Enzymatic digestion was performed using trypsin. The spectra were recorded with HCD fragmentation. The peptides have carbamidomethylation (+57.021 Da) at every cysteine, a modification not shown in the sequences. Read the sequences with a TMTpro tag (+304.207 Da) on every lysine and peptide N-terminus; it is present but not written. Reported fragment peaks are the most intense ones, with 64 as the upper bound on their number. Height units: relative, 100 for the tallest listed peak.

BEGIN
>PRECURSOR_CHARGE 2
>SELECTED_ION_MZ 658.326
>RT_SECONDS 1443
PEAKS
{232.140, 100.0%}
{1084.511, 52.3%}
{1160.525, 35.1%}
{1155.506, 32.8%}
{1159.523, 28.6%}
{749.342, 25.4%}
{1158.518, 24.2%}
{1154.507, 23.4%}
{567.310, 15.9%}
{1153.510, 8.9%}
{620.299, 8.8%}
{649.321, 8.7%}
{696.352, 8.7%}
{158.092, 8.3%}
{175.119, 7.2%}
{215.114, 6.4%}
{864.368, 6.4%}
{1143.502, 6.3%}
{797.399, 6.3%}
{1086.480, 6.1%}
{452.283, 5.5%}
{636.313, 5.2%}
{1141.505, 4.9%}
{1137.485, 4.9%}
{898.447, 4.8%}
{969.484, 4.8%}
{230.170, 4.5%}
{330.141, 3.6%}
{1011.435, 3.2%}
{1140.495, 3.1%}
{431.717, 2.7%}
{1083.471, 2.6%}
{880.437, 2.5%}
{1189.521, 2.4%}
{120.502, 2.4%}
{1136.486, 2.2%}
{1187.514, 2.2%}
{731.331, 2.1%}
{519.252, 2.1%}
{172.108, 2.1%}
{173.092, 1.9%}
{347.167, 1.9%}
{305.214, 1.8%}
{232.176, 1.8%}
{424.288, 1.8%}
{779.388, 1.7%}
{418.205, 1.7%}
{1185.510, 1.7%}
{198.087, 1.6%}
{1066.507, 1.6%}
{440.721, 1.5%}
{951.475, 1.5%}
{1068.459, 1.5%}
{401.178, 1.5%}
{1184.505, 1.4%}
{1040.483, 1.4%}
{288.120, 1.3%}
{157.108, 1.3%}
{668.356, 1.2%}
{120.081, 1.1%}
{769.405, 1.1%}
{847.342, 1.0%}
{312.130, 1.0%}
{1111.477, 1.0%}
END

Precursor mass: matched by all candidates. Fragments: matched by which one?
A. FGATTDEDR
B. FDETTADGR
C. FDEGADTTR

Answer: B

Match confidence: very high
Identified fragments:
232.140 → y2+
1084.511 → b7+
749.342 → y7+
567.310 → b2+
620.299 → y6+
649.321 → precursor-H2O++
696.352 → b3+
158.092 → y1-NH3+
175.119 → y1+
215.114 → y2-NH3+
864.368 → y8+
797.399 → b4+
452.283 → b1+
898.447 → b5+
969.484 → b6+
330.141 → y3-NH3+
880.437 → b5-H2O+
731.331 → y7-H2O+
519.252 → y5+
173.092 → internal-TA
347.167 → y3+
305.214 → whole tag
424.288 → a1+
779.388 → b4-H2O+
418.205 → y4+
1066.507 → b7-H2O+
951.475 → b6-H2O+
401.178 → y4-NH3+
288.120 → internal-TAD
157.108 → y1-H2O+
668.356 → a3+
120.081 → immonium F
769.405 → a4+
847.342 → y8-NH3+